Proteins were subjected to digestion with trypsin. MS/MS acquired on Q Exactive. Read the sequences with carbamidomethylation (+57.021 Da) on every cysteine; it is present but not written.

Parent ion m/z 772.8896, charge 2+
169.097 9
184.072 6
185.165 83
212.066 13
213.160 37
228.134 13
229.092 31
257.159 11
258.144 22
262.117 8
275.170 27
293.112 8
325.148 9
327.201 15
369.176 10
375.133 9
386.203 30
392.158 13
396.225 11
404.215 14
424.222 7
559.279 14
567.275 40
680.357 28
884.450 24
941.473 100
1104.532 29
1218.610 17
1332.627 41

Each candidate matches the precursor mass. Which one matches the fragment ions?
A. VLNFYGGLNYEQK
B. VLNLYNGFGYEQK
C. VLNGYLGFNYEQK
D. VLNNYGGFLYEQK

VLNNYGGFLYEQK (D). Matched b and y fragment ions: 6 for A, 6 for B, 6 for C and 10 for D.

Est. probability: 99%
Interpreted peaks:
| m/z | ion |
|---|---|
| 275.170 | y2 +QK |
| 404.215 | y3 +E |
| 567.275 | y4 +Y |
| 680.357 | y5 +L |
| 884.450 | y7 +GF |
| 941.473 | y8 +G |
| 1104.532 | y9 +Y |
| 1332.627 | y11 +NN |
| 213.160 | b2 +VL |
| 327.201 | b3 +N |
| 257.159 | y2-H2O |
| 258.144 | y2-NH3 |
| 386.203 | y3-H2O |
| 424.222 | b4-NH3 |
| 185.165 | a2 |
| 228.134 | int(LN) |
| 229.092 | int(NN) |
| 262.117 | int(GGF) |
| 293.112 | int(YE) |
| 392.158 | int(NNY) |